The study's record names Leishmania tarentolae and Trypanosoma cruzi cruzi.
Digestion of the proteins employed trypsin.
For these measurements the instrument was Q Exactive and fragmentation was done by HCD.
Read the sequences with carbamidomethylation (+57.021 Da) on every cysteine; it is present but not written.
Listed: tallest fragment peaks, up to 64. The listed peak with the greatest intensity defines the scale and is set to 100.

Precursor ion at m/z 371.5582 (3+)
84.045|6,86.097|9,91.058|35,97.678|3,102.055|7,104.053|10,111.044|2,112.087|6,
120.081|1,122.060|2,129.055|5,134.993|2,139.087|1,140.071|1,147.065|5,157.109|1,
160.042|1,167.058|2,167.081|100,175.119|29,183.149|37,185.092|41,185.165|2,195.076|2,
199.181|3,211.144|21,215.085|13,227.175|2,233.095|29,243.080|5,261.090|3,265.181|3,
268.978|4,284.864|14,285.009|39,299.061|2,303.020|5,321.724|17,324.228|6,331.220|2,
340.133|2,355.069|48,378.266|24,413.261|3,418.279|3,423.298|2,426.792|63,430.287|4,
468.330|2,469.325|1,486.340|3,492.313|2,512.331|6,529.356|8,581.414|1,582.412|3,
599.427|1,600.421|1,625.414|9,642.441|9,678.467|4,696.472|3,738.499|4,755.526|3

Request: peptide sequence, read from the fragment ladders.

The uncharged mass of the precursor at m/z 371.5582 (3+) is 1111.653 Da.

Starting from water plus a proton (19.018), the y series reads from the C-terminus:
y1 175.119: +156.101 = R
y2 331.220: +156.101 = R
y3 430.287: +99.067 = V
y4 529.356: +99.069 = V
y5 642.441: +113.085 = L/I
y6 755.526: +113.085 = L/I
Last y ion to whole peptide (MH+): 357.13 = residues not identified by this step

Partial sequence: <gap 357.13>LLVVRR. Read L as L or I.

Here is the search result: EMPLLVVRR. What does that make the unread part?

357.13 = EMP (calculated 357.136)
The peptide's calculated mass is 1111.654 Da.

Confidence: near certain
Peaks accounted for:
- y1, 175.12
- y2, 331.22
- y3, 430.29
- y4, 529.36
- y4++, 265.18
- y5, 642.44
- y5++, 321.72
- y6, 755.53
- y6++, 378.27
- y7++, 426.79
- y7+++, 284.86
- y8++, 492.31
- b2, 261.09
- y1-H2O, 157.11
- y3-NH3, 413.26
- y4-NH3, 512.33
- y5-NH3, 625.41
- y6-NH3, 738.50
- y7-NH3++, 418.28
- b2-H2O, 243.08
- b3-H2O, 340.13
- a1, 102.06
- a2, 233.10
- internal PLL, 324.23
- internal PLLV, 423.30
- internal LVVR, 468.33
- internal PLLVVR, 678.47
- Imm-E-H2O, 84.05
- Imm-L/I, 86.10
- Imm-M, 104.05
- Imm-R-NH3, 112.09